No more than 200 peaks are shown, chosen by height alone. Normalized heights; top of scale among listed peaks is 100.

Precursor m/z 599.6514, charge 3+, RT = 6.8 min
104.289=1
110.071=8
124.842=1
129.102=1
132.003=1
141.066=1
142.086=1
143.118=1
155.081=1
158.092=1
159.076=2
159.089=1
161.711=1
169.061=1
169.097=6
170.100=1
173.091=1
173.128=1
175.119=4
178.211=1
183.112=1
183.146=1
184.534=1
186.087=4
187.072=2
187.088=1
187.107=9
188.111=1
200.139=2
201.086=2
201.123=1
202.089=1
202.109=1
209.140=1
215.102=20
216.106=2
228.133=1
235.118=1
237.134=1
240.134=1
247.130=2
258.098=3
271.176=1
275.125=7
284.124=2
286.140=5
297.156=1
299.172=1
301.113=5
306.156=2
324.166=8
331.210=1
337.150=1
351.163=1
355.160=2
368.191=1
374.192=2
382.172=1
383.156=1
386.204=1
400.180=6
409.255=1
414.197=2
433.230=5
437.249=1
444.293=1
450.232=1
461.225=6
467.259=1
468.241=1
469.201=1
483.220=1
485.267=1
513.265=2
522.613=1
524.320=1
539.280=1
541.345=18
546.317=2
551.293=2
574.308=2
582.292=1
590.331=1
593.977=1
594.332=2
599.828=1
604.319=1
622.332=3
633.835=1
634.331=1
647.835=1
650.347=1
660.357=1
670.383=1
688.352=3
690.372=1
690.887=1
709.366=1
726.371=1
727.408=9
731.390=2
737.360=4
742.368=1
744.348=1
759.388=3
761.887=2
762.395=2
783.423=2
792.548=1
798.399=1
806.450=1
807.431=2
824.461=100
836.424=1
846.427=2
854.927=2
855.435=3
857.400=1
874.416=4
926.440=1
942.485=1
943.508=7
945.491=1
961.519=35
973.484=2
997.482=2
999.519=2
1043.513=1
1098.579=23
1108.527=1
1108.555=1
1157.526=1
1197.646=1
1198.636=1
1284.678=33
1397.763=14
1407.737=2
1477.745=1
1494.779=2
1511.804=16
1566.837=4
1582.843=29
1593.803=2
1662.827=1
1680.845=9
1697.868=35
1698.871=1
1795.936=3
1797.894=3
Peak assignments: y(1) +R (175.119); y(3) +GV (331.210); y(4) +L (444.293); y(5) +P (541.345); y(5)^2+ (271.176); y(6) +E (670.383); y(7) +G (727.408); y(8) +P (824.461); y(9) +H (961.519); y(10) +H (1098.579); y(11) +V (1197.646); y(12) +S (1284.678); y(13) +I (1397.763); y(14) +N (1511.804); y(15) +A (1582.843); y(16) +D (1697.868); b(2) +VD (215.102); b(3) +A (286.140); b(4) +N (400.180); b(5) +I (513.265); b(8) +SVH (836.424); b(9) +H (973.484); y(1)-NH3 (158.092); y(5)-NH3 (524.320); y(8)-H2O (806.450); y(8)-NH3 (807.431); y(9)-H2O (943.508); y(12)-H2O^2+ (633.835); y(14)-NH3 (1494.779); y(16)-NH3 (1680.845); b(4)-H2O (382.172); b(4)-NH3 (383.156); b(6)-H2O (582.292); a(2) (187.107); a(5) (485.267); a(9) (945.491); parent-NH3^3+ (593.977); internal PG (155.081); internal DA-CO (159.076); internal IS-CO (173.128); internal IS-H2O (183.112); internal AN (186.087); internal DA (187.072); internal NI-CO (200.139); internal IS (201.123); internal VH-CO (209.140); internal NI (228.133); internal HP (235.118); internal VH (237.134); internal HH-CO (247.130); internal HH (275.125); internal PGE (284.124); internal ANI (299.172); internal DAN (301.113); internal SVH-H2O (306.156); internal SVH (324.166); internal VHH (374.192); internal ANIS (386.204); internal DANI (414.197); internal ISVH (437.249); internal SVHH (461.225); immonium H (110.071); internal AN M+1 (187.088); a(2) M+1 (188.111); b(2) M+1 (216.106); y(16) M+1 (1698.871)
Sequence: VDANISVHHPGEPLGVR
Match probability: 99%
Formula: C78H125N25O24; Theoretical neutral mass: 1795.9329 Da; Error: -0.3 ppm; Matched intensity: 80%; Cleavages seen: 15 of 16; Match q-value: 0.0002

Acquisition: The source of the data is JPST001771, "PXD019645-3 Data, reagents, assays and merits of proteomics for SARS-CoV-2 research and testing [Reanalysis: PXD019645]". Conditions of this sample: material: cells. Enzyme: trypsin. Source instrument: Orbitrap Fusion Lumos.